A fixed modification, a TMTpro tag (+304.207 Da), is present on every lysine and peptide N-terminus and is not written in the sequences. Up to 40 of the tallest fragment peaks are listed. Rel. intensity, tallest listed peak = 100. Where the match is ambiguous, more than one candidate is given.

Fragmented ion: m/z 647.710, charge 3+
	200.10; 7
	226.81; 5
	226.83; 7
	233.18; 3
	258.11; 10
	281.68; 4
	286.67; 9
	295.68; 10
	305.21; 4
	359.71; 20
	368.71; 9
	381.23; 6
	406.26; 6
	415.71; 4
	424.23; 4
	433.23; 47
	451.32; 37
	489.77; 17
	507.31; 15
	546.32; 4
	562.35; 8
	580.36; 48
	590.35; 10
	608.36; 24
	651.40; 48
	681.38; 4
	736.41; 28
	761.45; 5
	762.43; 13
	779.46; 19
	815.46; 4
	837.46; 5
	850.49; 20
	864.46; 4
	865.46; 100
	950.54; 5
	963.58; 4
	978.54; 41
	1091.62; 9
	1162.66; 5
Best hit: TTTQELLAQAEK [0.99]
Modified residues: only the fixed ones | Elemental formula: C72[13C]14H147N17[15N]4O28 | Intensity explained: 76% | Cleavages seen: 11 of 11 | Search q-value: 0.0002 | Neutral mass: 1940.108 Da | Residues the ladder does not order: none
Annotation:
451.32 → y1
580.36 → y2
651.40 → y3
779.46 → y4
850.49 → y5
963.58 → y6
406.26 → b1
507.31 → b2
608.36 → b3
736.41 → b4
865.46 → b5
978.54 → b6
1091.62 → b7
1162.66 → b8
562.35 → y2-H2O
281.68 → y2-H2O^2
761.45 → y4-H2O
762.43 → y4-NH3
381.23 → y4-H2O^2
590.35 → b3-H2O
837.46 → a5
950.54 → a6
200.10 → AQ internal
258.11 → QE internal
305.21 → whole tag

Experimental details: Digestion was done with trypsin. Acquisition was done on Orbitrap Fusion Lumos.